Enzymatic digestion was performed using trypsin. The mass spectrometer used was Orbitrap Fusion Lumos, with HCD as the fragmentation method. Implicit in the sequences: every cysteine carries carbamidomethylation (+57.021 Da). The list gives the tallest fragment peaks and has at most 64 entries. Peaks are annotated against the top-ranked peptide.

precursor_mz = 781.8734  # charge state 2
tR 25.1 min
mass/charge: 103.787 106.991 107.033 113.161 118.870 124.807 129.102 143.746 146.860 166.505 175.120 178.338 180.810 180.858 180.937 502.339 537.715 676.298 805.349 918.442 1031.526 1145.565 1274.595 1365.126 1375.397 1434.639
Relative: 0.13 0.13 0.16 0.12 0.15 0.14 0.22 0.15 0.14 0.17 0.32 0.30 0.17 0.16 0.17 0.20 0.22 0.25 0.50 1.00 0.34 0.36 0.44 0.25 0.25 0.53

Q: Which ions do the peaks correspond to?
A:
175.120 y1 +R
676.298 y6
805.349 y7 +E
918.442 y8 +I
1031.526 y9 +I
1145.565 y10 +N
1274.595 y11 +E
1434.639 y12 +C

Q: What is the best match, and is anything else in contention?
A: KCENIIEQNSGDR
Probability: 0.99
Lower-ranked matches: none in contention

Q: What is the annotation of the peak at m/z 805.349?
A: At m/z 805.349 the ion is y7, which denotes the last 7 residues (EQNSGDR), charge 1+.

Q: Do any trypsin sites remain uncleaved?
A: 1, C-terminal to K1.

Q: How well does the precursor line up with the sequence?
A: The error is +10.7 ppm, given a calculated m/z of 781.8650.